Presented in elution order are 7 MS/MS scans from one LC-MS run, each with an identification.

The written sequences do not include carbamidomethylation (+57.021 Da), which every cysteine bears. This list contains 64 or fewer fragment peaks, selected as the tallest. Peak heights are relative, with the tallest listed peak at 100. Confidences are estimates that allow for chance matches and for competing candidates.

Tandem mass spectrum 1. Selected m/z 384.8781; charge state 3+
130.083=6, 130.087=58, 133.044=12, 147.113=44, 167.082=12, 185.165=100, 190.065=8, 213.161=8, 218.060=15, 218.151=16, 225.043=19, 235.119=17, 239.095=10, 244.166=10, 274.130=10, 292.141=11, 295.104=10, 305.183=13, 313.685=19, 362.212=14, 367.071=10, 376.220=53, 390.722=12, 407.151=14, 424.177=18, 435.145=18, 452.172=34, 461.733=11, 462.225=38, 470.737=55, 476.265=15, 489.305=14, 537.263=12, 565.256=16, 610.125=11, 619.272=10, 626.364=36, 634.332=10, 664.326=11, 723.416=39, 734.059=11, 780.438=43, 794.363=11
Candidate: LVCGPHIASAK (confidence 0.99)
Fragment ions: 130.087: y1-NH3 | 133.044: Imm-C(cam) | 147.113: y1 | 185.165: a2 | 190.065: internal CG-CO | 213.161: b2 | 218.060: internal CG | 218.151: y2 | 235.119: internal PH | 292.141: internal GPH | 305.183: y3 | 313.685: y6^2 | 362.212: y7^2 | 376.220: y4 | 390.722: y8^2 | 452.172: internal CGPH | 461.733: y9-H2O^2 | 462.225: y9-NH3^2 | 470.737: y9^2 | 489.305: y5 | 626.364: y6 | 664.326: b6 | 723.416: y7 | 780.438: y8

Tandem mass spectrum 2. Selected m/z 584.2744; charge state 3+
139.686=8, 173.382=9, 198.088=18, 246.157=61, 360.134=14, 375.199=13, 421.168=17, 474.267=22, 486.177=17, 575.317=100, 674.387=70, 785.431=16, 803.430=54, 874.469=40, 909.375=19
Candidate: CQAGSAQSSAEVTVEAR (confidence 0.99)
Fragment ions: 246.157: y2 | 360.134: b3 | 375.199: y3 | 474.267: y4 | 486.177: b5-H2O | 575.317: y5 | 674.387: y6 | 803.430: y7 | 874.469: y8

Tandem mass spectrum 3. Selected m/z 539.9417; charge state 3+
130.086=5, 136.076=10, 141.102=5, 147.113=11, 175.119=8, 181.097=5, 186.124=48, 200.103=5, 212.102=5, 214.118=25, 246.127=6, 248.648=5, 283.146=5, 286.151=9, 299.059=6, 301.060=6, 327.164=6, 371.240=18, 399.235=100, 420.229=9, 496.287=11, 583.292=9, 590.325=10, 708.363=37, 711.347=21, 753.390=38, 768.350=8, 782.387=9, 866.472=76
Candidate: RELPPDQAQYCIK (confidence 0.99)
Fragment ions: 130.086: y1-NH3 | 136.076: Imm-Y | 147.113: y1 | 200.103: internal QA | 248.648: b4^2 | 286.151: b2 | 371.240: a3 | 399.235: b3 | 420.229: y3 | 496.287: b4 | 583.292: y4 | 708.363: b6 | 711.347: y5 | 782.387: y6

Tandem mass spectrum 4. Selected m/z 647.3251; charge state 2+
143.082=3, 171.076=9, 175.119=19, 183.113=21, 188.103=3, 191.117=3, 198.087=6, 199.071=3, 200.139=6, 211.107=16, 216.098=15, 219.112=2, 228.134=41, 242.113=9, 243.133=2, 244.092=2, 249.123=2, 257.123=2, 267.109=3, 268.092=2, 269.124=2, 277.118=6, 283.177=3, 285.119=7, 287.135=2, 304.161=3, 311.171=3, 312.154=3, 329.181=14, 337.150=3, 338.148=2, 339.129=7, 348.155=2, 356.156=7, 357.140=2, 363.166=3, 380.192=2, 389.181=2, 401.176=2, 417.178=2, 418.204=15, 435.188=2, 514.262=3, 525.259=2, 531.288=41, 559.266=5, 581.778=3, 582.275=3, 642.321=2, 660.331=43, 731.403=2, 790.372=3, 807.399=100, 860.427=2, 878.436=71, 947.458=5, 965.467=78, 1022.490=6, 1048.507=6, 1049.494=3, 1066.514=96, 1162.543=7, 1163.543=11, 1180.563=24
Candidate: INTSAFELNER (confidence 0.99)
Fragment ions: 175.119: y1 | 188.103: internal NT-CO | 191.117: internal AF-CO | 198.087: internal NT-H2O | 200.139: a2 | 211.107: b2-NH3 | 216.098: internal NT | 219.112: internal AF | 228.134: b2 | 243.133: internal EL | 244.092: internal NE | 249.123: internal FE-CO | 277.118: internal FE | 287.135: y2-NH3 | 304.161: y2 | 311.171: b3-H2O | 312.154: b3-NH3 | 329.181: b3 | 348.155: internal AFE | 401.176: y3-NH3 | 418.204: y3 | 435.188: internal SAFE | 514.262: y4-NH3 | 531.288: y4 | 581.778: y10-H2O^2 | 582.275: y10-NH3^2 | 642.321: y5-H2O | 660.331: y5 | 790.372: y6-NH3 | 807.399: y6 | 860.427: y7-H2O | 878.436: y7 | 947.458: y8-H2O | 965.467: y8 | 1048.507: y9-H2O | 1049.494: y9-NH3 | 1066.514: y9 | 1162.543: y10-H2O | 1180.563: y10

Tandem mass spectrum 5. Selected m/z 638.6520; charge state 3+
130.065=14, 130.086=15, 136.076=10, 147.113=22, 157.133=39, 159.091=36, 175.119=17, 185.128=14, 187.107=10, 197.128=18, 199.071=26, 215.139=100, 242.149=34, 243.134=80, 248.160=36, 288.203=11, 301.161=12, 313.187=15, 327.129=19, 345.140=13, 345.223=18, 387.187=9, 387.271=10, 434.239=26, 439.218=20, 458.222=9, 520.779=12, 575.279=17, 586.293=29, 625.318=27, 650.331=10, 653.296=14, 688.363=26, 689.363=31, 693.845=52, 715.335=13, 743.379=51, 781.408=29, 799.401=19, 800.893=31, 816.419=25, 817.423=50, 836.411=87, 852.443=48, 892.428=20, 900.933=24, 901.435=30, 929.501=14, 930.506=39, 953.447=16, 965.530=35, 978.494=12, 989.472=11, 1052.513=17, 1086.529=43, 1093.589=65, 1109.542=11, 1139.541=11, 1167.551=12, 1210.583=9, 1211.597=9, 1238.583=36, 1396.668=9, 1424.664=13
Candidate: LEADVSGRPPPTMEWTK (confidence 0.99)
Fragment ions: 130.086: y1-NH3 | 147.113: y1 | 159.091: Imm-W | 215.139: a2 | 243.134: b2 | 248.160: y2 | 301.161: internal SGR | 434.239: y3 | 650.331: y11^2 | 653.296: internal PPPTME | 693.845: y12^2 | 743.379: y13^2 | 800.893: y14^2 | 836.411: y15^2 | 892.428: y7 | 900.933: y16^2 | 901.435: y16^2 iso1 | 989.472: y8 | 1086.529: y9

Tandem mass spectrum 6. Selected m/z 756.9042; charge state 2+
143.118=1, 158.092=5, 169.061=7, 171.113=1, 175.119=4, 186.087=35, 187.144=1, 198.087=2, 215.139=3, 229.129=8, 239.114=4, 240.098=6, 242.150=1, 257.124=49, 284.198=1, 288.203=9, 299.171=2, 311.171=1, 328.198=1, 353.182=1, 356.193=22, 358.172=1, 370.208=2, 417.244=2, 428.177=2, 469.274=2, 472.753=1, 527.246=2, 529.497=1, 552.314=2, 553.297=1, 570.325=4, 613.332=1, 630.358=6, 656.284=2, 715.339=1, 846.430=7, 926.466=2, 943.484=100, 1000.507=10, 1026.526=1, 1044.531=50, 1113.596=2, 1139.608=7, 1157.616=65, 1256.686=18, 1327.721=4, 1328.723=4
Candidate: NAAVLTPSENVEIR (confidence 0.99)
Fragment ions: 143.118: internal AV-CO | 158.092: a2 | 169.061: b2-NH3 | 171.113: internal AV | 175.119: y1 | 186.087: b2 | 187.144: internal LT-CO | 215.139: internal LT | 229.129: a3 | 239.114: b3-H2O | 240.098: b3-NH3 | 242.150: internal AAV | 257.124: b3 | 284.198: internal AVL | 288.203: y2 | 328.198: a4 | 356.193: b4 | 417.244: y3 | 428.177: internal PSEN | 469.274: b5 | 527.246: internal PSENV | 552.314: b6-H2O | 553.297: b6-NH3 | 570.325: b6 | 613.332: y5-NH3 | 630.358: y5 | 656.284: internal PSENVE | 846.430: y7 | 926.466: y8-NH3 | 943.484: y8 | 1026.526: y9-H2O | 1044.531: y9 | 1139.608: y10-H2O | 1157.616: y10 | 1256.686: y11 | 1327.721: y12 | 1328.723: y12 iso1

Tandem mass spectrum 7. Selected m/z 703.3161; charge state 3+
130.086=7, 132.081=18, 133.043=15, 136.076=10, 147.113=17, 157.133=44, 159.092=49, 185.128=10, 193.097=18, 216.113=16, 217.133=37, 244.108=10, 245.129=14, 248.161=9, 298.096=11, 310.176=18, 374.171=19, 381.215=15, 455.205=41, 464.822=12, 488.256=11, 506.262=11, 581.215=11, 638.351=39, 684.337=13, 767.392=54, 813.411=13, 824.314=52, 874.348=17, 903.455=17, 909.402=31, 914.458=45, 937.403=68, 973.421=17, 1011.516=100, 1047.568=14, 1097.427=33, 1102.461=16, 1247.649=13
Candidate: GWGPHCEICPFEGTVAYK (confidence 0.99)
Fragment ions: 130.086: y1-NH3 | 133.043: Imm-C(cam) | 136.076: Imm-Y | 147.113: y1 | 159.092: Imm-W | 216.113: a2 | 217.133: internal PF-CO | 244.108: b2 | 245.129: internal PF | 298.096: internal HC | 310.176: y2 | 374.171: internal PFE | 381.215: y3 | 506.262: y9^2 | 638.351: y6 | 767.392: y7 | 824.314: b7 | 909.402: a8 | 914.458: y8 | 937.403: b8 | 1011.516: y9 | 1097.427: b9

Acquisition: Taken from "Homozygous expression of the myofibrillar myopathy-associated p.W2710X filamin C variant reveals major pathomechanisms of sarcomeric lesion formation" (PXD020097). Source organism: Mus musculus. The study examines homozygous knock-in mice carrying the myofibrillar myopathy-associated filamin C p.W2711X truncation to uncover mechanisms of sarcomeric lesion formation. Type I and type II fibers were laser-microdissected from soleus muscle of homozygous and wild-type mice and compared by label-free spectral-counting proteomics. The digestion used trypsin. Spectra from Q Exactive.